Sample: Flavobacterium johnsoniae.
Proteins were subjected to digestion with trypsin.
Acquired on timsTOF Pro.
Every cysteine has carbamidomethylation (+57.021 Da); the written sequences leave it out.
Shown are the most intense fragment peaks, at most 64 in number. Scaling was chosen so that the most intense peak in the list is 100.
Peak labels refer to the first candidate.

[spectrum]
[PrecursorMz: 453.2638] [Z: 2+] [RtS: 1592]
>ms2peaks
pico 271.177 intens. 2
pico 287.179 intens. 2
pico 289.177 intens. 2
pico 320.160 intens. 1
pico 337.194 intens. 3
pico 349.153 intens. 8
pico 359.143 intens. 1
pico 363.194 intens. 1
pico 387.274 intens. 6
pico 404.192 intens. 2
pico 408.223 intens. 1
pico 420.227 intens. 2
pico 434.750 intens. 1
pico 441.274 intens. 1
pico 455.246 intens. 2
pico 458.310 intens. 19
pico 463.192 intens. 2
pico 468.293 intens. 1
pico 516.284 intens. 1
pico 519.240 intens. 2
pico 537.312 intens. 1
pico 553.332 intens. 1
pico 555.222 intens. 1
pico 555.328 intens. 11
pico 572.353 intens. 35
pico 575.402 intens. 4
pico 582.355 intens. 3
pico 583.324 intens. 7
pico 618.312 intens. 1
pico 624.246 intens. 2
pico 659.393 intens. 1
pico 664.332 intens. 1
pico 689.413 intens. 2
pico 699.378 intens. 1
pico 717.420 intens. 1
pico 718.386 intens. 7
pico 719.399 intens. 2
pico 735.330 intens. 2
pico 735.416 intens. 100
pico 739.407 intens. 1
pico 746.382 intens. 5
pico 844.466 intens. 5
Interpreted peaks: y3 +VLR (387.274) | y4 +A (458.310) | y5 +N (572.353) | y6 +Y (735.416) | y2-NH3 (271.177) | y4-NH3 (441.274) | y5-NH3 (555.328) | y6-NH3 (718.386) | int YNA (349.153)
Proposed sequence: AVYNAVLR - secure
Calculated mass: 904.5131 Da
Backbone bonds with an ion: 4 of 7
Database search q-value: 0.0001
From protein: Xaa-Pro aminopeptidase (SAMN05444388_109128, A0A1M5S5B0)
Protein's organism: Flavobacterium johnsoniae
Precursor neutral mass: 904.513 Da